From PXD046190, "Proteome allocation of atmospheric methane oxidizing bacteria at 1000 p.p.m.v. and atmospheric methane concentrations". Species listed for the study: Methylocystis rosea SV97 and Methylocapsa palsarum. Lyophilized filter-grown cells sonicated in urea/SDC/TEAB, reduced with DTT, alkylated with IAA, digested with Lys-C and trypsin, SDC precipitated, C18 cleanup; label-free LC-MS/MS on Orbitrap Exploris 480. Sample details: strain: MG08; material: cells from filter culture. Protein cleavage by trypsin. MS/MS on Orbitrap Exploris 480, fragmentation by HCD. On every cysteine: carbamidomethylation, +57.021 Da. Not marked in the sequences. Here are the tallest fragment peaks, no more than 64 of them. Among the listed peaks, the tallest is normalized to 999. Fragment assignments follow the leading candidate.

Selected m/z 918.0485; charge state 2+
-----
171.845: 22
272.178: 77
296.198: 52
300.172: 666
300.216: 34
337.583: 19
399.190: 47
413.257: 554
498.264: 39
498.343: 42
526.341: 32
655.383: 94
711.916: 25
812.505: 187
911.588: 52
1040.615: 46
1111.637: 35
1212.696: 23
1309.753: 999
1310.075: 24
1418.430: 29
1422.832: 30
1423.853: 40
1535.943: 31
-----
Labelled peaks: 812.505 [y7], 1040.615 [y9], 1111.637 [y10], 1212.696 [y11], 1309.753 [y12], 655.383 [y12++], 1422.832 [y13], 711.916 [y13++], 1535.943 [y14], 300.172 [b2], 413.257 [b3], 526.341 [b4], 272.178 [a2], 498.343 [a4], 399.190 [int. PTAE]
Sequences that fit:
1. LWLIPTAEVPLTNLVR (good, 90%)
Modified residues: none
Molecular formula: C87H143N21O22
Calculated mass: 1834.0717 Da
Explained intensity: 90%
Cleavages seen: 7 of 15
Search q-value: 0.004
Measured neutral mass: 1834.082 Da
Cleavage: one end was not made by the enzyme
Residues the ladder does not order: L1-W2, E8-V9, P10-R16